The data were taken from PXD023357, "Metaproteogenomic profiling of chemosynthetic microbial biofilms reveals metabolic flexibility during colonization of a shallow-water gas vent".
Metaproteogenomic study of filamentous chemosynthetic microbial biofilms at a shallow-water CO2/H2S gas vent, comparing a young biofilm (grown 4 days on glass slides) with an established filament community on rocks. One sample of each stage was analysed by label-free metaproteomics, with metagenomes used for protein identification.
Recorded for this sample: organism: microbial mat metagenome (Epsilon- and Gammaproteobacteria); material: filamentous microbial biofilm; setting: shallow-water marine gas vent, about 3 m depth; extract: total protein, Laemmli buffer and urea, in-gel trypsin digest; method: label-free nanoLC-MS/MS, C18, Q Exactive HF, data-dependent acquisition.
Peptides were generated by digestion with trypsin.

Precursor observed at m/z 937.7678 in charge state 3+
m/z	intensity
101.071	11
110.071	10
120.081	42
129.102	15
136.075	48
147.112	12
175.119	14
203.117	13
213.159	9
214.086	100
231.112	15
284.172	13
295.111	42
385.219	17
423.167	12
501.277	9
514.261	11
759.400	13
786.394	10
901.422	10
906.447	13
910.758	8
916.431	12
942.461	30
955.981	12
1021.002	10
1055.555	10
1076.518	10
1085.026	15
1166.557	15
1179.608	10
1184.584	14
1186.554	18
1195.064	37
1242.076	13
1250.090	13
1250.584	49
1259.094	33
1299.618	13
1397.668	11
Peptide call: no reliable match